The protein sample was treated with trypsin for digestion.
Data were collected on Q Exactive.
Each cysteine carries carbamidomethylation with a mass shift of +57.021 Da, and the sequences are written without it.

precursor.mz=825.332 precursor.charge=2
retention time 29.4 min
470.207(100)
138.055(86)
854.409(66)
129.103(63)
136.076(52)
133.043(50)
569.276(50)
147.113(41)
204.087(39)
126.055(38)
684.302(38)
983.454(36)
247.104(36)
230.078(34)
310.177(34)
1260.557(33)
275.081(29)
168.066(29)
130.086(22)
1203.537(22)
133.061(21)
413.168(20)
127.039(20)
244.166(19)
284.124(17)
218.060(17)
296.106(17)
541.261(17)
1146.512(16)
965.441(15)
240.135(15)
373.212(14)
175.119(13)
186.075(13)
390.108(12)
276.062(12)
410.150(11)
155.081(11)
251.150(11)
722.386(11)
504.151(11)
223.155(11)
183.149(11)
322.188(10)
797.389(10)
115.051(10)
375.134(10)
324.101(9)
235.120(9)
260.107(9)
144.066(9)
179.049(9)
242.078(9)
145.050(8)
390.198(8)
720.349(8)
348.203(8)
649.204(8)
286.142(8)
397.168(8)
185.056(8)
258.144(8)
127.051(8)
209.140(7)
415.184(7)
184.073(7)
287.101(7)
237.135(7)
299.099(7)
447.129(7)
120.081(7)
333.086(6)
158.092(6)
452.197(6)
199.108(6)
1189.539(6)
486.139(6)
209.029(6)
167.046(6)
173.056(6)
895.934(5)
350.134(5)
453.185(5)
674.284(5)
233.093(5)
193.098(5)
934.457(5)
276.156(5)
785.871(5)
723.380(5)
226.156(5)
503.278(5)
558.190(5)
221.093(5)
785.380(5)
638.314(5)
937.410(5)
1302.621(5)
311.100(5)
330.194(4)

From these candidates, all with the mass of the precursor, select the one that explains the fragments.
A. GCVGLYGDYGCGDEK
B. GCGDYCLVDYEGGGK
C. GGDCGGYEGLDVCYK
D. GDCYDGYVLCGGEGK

Option C, GGDCGGYEGLDVCYK. In terms of matched b and y ions, the counts are 3 for A, 5 for B, 16 for C and 4 for D.

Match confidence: very high, 99%
Labelled peaks: 147.113 -> y1, 310.177 -> y2, 470.207 -> y3, 569.276 -> y4, 684.302 -> y5, 797.389 -> y6, 854.409 -> y7, 983.454 -> y8, 1146.512 -> y9, 1203.537 -> y10, 1260.557 -> y11, 115.051 -> b2, 230.078 -> b3, 390.108 -> b4, 447.129 -> b5, 504.151 -> b6, 129.103 -> y1-H2O, 130.086 -> y1-NH3, 452.197 -> y3-H2O, 453.185 -> y3-NH3, 965.441 -> y8-H2O, 486.139 -> b6-H2O, 649.204 -> b7-H2O, 275.081 -> internal CGG, 286.142 -> internal GLD, 333.086 -> internal GDC, 350.134 -> internal GYE, 375.134 -> internal DVC, 415.184 -> internal EGLD, 133.043 -> imm C(cam), 136.076 -> imm Y